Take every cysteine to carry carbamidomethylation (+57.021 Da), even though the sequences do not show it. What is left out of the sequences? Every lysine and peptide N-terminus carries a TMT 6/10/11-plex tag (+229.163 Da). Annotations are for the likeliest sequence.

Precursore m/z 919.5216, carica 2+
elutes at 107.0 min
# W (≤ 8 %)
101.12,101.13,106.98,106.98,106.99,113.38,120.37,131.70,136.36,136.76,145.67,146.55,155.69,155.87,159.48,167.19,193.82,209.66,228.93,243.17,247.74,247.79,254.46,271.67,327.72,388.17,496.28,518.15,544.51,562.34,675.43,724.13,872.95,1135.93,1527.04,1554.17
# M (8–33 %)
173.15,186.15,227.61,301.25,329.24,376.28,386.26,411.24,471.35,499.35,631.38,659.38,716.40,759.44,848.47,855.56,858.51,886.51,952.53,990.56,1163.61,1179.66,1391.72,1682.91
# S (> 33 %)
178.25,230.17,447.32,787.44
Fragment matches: y1+ at 376.28; y2+ at 447.32; y3+ at 562.34; y4+ at 675.43; y6+ at 952.53; y9+ at 1179.66; b1+ at 329.24; b2+ at 386.26; b3+ at 499.35; b4+ at 659.38; b5+ at 716.40; b6+ at 787.44; b7+ at 886.51; b9+ at 1163.61; b11+ at 1391.72; y5-NH3+ at 848.47; a1+ at 301.25; a3+ at 471.35; a4+ at 631.38; a6+ at 759.44; a7+ at 858.51; internal-GLCG at 388.17; intact tag at 230.17
Likeliest peptide: VGLCGAVSW[Trp->Kynurenin]LDAK (prob. 0.90)
Modified residues: oxidation to kynurenine on W9 | Formula: C76[13C]8H138N18[15N]2O23S | Mass error: +6.1 ppm | Matched intensity: 62% | Cleavages seen: 11 of 12 | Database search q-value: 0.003 | From protein: CO-methylating acetyl-CoA synthase (Dhaf_2797, B8FXA2) | Position in protein: 522-534 | Measured neutral mass: 1837.029 Da | Order taken from the database: S8-W9

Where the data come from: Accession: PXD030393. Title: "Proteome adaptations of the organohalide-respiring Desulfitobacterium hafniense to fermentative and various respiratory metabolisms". Source species: Desulfitobacterium hafniense DCB-2. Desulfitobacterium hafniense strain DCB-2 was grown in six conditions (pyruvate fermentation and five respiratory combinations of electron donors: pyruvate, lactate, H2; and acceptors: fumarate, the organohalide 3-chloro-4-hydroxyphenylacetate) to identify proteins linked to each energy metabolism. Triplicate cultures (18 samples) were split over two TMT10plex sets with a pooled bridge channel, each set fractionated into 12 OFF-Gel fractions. Recorded for this sample: strain: DCB-2; material: cells; extract: OFF-Gel peptide fraction; fraction: 05. The sample was digested using trypsin. Fragmentation by HCD; spectra measured on Orbitrap Fusion Lumos.